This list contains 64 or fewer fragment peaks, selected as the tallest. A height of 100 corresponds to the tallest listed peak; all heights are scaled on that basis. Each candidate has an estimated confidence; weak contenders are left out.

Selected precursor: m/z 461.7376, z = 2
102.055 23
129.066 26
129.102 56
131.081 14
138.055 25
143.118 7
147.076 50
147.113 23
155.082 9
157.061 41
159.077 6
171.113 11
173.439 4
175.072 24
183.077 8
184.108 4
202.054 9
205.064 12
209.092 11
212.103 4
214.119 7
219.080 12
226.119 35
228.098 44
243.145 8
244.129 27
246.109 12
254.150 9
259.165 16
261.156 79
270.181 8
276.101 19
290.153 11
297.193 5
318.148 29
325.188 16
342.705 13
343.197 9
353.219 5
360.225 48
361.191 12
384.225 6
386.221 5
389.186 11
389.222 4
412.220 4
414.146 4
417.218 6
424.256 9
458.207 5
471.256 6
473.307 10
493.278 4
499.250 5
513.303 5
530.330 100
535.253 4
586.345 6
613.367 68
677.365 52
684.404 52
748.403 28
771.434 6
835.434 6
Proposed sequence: SSAM[+15.9949]GLVNK (prob. 0.99)
Calculated mass: 921.4590 Da
Cleavages seen: 8 of 8
Protein: Histone-lysine N-methyltransferase ASH1L (ASH1L, Q9NR48)
Taxon: Homo sapiens
Precursor neutral mass: 921.461 Da
Peak assignments:
129.102 y1-H2O
131.081 internal SA-CO
143.118 internal GL-CO
147.076 a2
147.113 y1
157.061 b2-H2O
159.077 internal SA
171.113 internal GL
175.072 b2
205.064 internal M[+15.9949]G
214.119 internal VN
219.080 internal AM[+15.9949]
228.098 b3-H2O
243.145 y2-H2O
244.129 y2-NH3
246.109 b3
261.156 y2
270.181 internal GLV
276.101 internal AM[+15.9949]G
318.148 internal M[+15.9949]GL
343.197 y3-NH3
360.225 y3
384.225 internal GLVN
389.186 internal AM[+15.9949]GL
417.218 internal M[+15.9949]GLV
473.307 y4
499.250 b6-CH4SO
513.303 y5-NH3
530.330 y5
613.367 y6-CH4SO
677.365 y6
684.404 y7-CH4SO
748.403 y7
771.434 y8-CH4SO
835.434 y8

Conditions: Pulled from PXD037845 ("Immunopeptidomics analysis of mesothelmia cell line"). The sample material stems from Homo sapiens. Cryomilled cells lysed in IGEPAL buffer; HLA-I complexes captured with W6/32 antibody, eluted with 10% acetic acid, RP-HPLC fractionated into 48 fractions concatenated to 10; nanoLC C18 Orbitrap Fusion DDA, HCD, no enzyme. There was no protease digestion in this experiment. The instrument used was Orbitrap Fusion.